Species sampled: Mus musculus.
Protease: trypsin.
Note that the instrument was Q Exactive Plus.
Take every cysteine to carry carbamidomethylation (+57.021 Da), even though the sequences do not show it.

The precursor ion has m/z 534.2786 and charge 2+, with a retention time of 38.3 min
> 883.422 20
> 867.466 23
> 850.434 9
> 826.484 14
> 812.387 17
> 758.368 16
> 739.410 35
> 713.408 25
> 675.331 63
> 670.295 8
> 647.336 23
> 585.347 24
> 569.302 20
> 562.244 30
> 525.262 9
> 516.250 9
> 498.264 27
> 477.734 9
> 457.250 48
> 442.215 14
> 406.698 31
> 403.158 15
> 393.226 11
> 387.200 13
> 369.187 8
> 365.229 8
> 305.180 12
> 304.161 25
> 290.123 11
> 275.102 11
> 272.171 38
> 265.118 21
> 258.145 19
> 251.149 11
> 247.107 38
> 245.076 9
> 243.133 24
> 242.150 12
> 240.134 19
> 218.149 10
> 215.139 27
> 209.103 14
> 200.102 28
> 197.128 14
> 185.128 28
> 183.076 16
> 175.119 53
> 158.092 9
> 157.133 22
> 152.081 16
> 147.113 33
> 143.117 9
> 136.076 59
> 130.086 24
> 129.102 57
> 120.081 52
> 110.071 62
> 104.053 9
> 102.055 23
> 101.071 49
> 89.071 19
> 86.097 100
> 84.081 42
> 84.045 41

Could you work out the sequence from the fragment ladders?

With a charge of 2+, the precursor at m/z 534.2786 amounts to 1066.543 Da as a neutral molecule.

From the C-terminus, the y series, with water plus one proton (19.018) as its origin:
y1 175.119: +156.101 = R
y2 304.161: +129.042 = E
y4 562.244: +258.083 = a gap consistent with E + E
y5 675.331: +113.087 = L/I
y6 812.387: +137.056 = H
y7 883.422: +71.035 = A
The whole peptide (MH+) lies 184.13 above the last y ion, matching perhaps A + L/I (order unknown)

b series | from N-terminus | start H+ (1.007):
b2 185.128: +184.121 = perhaps A + L/I (order unknown)
b4 393.226: +208.098 = perhaps A + H (order unknown)

So far the sequence reads [gap 184.121]AHL[gap 258.083]ER, with masses in place of the unread parts. Each L may be isoleucine.

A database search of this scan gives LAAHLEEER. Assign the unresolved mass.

LA weighs 184.121, for the gap of 184.121.
EE weighs 258.085, for the gap of 258.083.
Whole peptide: calculated 1066.541 Da, measured 1066.543.

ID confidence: 99%
Assigned peaks: Imm-E-18 at 84.05; Imm-L/I at 86.10; Imm-E at 102.06; Imm-H at 110.07; a2 at 157.13; y1-17 at 158.09; y1 at 175.12; b2 at 185.13; y2 at 304.16; a4 at 365.23; b4 at 393.23; y6^2 at 406.70; y7^2 at 442.22; y8^2 at 477.73; y4 at 562.24; y5 at 675.33; y6 at 812.39; y7 at 883.42